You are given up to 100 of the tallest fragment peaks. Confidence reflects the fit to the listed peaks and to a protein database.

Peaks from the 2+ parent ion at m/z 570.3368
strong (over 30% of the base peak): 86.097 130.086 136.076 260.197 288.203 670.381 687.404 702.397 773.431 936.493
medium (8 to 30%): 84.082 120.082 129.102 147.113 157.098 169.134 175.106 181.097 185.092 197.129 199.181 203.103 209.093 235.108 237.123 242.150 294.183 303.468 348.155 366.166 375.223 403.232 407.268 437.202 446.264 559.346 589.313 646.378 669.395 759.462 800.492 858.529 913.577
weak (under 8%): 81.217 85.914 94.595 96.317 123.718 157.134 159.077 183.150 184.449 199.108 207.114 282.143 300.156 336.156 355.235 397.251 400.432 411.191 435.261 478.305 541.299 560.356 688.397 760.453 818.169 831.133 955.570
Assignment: EPLIQLADLK (99%)
Modified residues: none
Molecular formula: C52H90N12O16
Calculated monoisotopic mass: 1138.6598 Da
Precursor error: -0.6 ppm
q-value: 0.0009
Taxon: Drosophila melanogaster
Precursor neutral mass: 1138.659 Da
Order not shown by the fragments: E1-P2
Fragment matches: 84.082 immonium K-17 | 86.097 immonium L/I | 129.102 y1-18 | 130.086 y1-17 | 147.113 y1 | 199.108 a2 | 209.093 b2-18 | 260.197 y2 | 300.156 int LAD | 355.235 int LIQ | 375.223 y3 | 435.261 b4-18 | 446.264 y4 | 559.346 y5 | 669.395 y6-18 | 670.381 y6-17 | 687.404 y6 | 800.492 y7 | 913.577 y8

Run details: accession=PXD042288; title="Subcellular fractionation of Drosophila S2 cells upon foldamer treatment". The sample originates from Drosophila melanogaster. The study examines how synthetic foldamers that mimic double-stranded DNA affect the chromatin-bound proteome, with a focus on interference with the origin recognition complex. Drosophila cells were grown with 10 µM foldamer or without foldamer for 48 h, then separated into subcellular fractions for proteomic comparison. Sample conditions: material: cultured cells; medium: Schneider's Drosophila medium; time: 48 h. The proteins had been digested by trypsin. Note that the data were acquired on Q Exactive HF with HCD fragmentation.